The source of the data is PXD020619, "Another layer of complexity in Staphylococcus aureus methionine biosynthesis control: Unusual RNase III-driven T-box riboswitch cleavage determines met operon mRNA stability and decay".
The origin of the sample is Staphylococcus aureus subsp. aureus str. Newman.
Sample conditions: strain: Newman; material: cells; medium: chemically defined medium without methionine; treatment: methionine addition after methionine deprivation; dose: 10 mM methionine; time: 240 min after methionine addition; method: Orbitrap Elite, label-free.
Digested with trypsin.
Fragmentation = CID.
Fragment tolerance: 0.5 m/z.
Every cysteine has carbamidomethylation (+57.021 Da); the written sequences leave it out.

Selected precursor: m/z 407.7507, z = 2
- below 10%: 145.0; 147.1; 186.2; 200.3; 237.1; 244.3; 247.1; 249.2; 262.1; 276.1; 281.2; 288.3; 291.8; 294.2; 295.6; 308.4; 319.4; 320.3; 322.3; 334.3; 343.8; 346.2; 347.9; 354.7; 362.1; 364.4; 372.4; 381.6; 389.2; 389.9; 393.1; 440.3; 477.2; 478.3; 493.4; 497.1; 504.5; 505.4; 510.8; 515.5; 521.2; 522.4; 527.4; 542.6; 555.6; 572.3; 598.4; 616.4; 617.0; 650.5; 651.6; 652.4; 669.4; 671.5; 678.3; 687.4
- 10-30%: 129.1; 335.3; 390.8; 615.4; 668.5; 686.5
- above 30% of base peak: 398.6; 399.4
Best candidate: KAHAIFK
Estimated confidence: 95%
Could also be: none found
Theoretical neutral mass: 813.4861 Da
Error: +0.9 ppm
Bond coverage: 5 of 6
Source protein: Triosephosphate isomerase (tpiA, A6QF83)
Protein positions: 114-120
Species: Staphylococcus aureus
Matched peaks: 129.1 is y1-18, 147.1 is y1, 200.3 is b2, 294.2 is y2, 398.6 is precursor-18(2+), 478.3 is y4, 521.2 is b5, 615.4 is y5, 616.4 is y5 isotope, 650.5 is b6-18, 668.5 is b6, 686.5 is y6, 687.4 is y6 isotope